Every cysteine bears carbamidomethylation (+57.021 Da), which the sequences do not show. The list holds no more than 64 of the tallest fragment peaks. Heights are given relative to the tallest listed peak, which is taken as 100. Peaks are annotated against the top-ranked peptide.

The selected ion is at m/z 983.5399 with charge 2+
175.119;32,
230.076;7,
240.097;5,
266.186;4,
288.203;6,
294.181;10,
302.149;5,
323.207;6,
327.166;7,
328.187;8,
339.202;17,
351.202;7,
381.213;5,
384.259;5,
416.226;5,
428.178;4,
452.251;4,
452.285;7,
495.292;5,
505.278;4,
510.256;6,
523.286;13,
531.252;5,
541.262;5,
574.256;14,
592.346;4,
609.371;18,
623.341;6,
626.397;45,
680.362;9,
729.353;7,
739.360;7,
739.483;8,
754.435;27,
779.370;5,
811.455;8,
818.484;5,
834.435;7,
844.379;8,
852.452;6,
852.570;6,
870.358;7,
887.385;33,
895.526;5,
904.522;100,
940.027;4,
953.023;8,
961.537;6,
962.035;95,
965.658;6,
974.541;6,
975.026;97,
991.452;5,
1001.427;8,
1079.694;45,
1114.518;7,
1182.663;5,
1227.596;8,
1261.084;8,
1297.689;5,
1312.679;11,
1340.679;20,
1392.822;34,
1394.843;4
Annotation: y16^2 (904.522), parent-17^2 (975.026), y5 (626.397), y9 (1079.694), y12 (1392.822), b8 (887.385), y1 (175.119), b12 (1340.679), y5-17 (609.371), internal IPQ (339.202), b5 (574.256), a12 (1312.679), b11 (1227.596), y6 (739.483), b9 (1001.427), b2 (230.076), b10 (1114.518), b8-17 (870.358), internal LIPQ (452.285), y2 (288.203), parent-18^2 (974.541), y7 (852.570), y8 (965.658), y14^2 (818.484), y16-18^2 (895.526), y3-17 (384.259), internal PTDNI (541.262), internal ATSR (416.226), internal PTDN (428.178)
Top candidate: [+43.0058]-DATSRPTDNILIPQLIR
Chance of being right: 0.99
Other candidates: none
Modifications: carbamylation on the N-terminus; Formula: C84H144N26O28; Explained intensity: 64%; Backbone bonds with an ion: 11 of 16; Protein: Translocation protein SEC63 homolog (SEC63, Q9UGP8); Location: 263-279; Observed mass: 1965.065 Da

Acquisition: The sample was sourced from Homo sapiens. Experimental condition: clinical group: histologically normal; time: adult; material: monocytes; extract: basic reversed-phase peptide fractionation; method: basic reversed-phase fractionation, LTQ Orbitrap Elite; fraction: 16. Digestion: trypsin. Method used for fragmentation: HCD.